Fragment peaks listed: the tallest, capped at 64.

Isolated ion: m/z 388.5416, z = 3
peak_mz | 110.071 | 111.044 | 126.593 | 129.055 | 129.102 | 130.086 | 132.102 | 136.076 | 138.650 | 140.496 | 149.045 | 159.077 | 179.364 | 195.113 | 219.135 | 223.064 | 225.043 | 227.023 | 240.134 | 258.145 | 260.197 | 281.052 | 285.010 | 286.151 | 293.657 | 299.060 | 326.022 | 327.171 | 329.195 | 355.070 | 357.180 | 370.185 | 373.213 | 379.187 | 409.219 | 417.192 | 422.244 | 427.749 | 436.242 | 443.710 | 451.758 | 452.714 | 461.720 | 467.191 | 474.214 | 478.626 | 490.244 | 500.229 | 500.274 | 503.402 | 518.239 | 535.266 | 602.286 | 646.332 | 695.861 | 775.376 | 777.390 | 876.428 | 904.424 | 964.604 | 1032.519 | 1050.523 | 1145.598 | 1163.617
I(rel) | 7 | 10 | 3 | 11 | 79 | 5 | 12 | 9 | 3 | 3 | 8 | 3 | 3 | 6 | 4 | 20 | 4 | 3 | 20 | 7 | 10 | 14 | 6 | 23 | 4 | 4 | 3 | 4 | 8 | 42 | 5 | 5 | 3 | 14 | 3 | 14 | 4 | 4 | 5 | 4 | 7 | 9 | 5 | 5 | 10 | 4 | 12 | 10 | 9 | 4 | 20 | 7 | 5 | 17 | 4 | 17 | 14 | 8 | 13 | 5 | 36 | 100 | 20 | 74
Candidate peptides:
1) REMTKEEKL, probability 0.99
Modified residues: none
Formula: C48H86N14O17S
Monoisotopic mass: 1162.6016 Da
Intensity explained: 37%
Bond coverage: 7 of 8
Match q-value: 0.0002
Protein's organism: Homo sapiens
Precursor neutral mass: 1162.603 Da
Order taken from the database: R1-E2
Peak assignments: 1163.617 is precursor+, 1032.519 is b8+, 286.151 is b2+, 518.239 is b4+, 775.376 is b6+, 646.332 is b5+, 379.187 is b6-H2O++, 417.192 is b3+, 904.424 is b7+, 132.102 is y1+, 490.244 is a4+, 260.197 is y2+, 500.229 is b4-H2O+, 500.274 is y4-H2O+, 452.714 is b7++, 876.428 is a7+, 443.710 is b7-H2O++

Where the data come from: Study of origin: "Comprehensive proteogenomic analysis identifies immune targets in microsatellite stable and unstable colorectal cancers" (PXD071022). The analysed material came from Homo sapiens. Conditions of this sample: material: primary tumor tissue (large intestine); clinical group: colorectal adenocarcinoma; extract: HLA class I peptides (W6/32 immunoprecipitation). The peptides were measured without protease digestion. MS/MS acquired on Orbitrap Ascend.